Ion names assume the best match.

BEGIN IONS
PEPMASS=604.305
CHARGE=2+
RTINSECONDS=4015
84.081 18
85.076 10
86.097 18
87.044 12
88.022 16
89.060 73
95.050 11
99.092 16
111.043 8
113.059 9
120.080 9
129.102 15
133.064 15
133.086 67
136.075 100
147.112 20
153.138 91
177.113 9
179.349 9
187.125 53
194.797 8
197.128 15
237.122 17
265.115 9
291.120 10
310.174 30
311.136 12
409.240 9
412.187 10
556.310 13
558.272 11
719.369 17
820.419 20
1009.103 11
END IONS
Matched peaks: 147.11 = y1, 310.17 = y2, 409.24 = y3, 556.31 = y4, 719.37 = y5, 820.42 = y6, 129.10 = y1-H2O, 197.13 = a2, 412.19 = internal TYF, 84.08 = immonium K-NH3, 86.10 = immonium L/I, 120.08 = immonium F, 136.08 = immonium Y
Best match: (-17.03)-QIYTYFVYK - 99%
Modifications: cyclisation to pyroglutamate on the N-terminus
Chemical formula: C62H82N10O15
Calculated monoisotopic mass: 1206.5961 Da
Cleavages seen: 6 of 8
Order not fixed by the main ion series: Q1-Y3

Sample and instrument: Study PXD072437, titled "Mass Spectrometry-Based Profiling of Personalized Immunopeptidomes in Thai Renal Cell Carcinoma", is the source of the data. Species of origin: Homo sapiens. Conditions of this sample: material: kidney tumour tissue; clinical group: renal cell carcinoma; extract: HLA class I immunopeptides (W6/32 immunoprecipitation); fraction: 5. Data were acquired on peptides that had not been treated with a protease. The mass spectrometer was Q Exactive HF.